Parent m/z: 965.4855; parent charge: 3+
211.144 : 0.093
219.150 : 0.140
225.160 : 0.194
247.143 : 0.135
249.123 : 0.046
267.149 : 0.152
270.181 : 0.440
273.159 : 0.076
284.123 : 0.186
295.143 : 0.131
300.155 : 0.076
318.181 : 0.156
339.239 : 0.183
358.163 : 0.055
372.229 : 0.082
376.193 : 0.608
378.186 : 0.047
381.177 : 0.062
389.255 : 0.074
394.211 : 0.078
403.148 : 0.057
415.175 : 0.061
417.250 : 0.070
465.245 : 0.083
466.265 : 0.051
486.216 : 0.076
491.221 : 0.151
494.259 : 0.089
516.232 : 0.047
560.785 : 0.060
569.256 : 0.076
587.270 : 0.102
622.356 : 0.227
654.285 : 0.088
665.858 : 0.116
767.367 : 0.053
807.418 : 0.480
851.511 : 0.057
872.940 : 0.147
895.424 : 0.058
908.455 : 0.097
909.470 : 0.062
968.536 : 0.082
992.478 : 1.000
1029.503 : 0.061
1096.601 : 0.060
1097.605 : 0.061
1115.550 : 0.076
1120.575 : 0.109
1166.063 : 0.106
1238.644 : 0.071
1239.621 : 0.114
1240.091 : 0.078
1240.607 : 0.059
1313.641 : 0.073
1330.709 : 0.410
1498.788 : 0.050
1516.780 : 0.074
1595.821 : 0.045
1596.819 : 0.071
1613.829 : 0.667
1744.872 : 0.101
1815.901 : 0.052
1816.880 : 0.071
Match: VAVFFTGDELAMPGEPLKPGAIYN(deam)SNR - probable
PTMs: deamidation on N24 | Elemental formula: C131H200N32O40S | Calculated monoisotopic mass: 2893.4320 Da | Precursor error: +0.9 ppm | Bond coverage: 16 of 26 | Taxon: Cupriavidus metallidurans | Order not shown by the fragments: V1-V3, G7-L10, G14-E15, P16-L17, G20-A21, S25-R27
Peaks accounted for: 211.14 internal-PL, 219.15 internal-VF-CO, 247.14 internal-VF, 249.12 internal-FT, 267.15 internal-FF-CO, 270.18 b3, 284.12 internal-PGE, 295.14 internal-FF, 318.18 internal-AVF, 339.24 internal-PLK, 358.16 internal-DEL, 376.19 y3, 381.18 internal-PGEP, 389.26 a4, 394.21 internal-VFF, 403.15 internal-TGDE, 417.25 b4, 491.22 y4, 494.26 internal-PGEPL, 560.79 y10++, 622.36 internal-PGEPLK, 654.29 y5, 665.86 y12++, 767.37 y6, 807.42 y15++, 872.94 y16++, 895.42 y8, 908.46 y17++, 992.48 y9, 1115.55 y21++, 1120.58 y10, 1166.06 y22++, 1330.71 y12, 1516.78 y14, 1595.82 y15-H2O, 1596.82 y15-H2O iso1, 1613.83 y15, 1744.87 y16, 1815.90 y17

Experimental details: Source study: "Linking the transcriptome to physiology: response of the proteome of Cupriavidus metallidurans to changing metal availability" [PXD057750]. Source species: Cupriavidus metallidurans CH34. Sample conditions: medium: Tris-buffered mineral salt medium with sodium gluconate. Protease for the digest: trypsin. Note that the data were acquired on Orbitrap Exploris 480 with HCD fragmentation.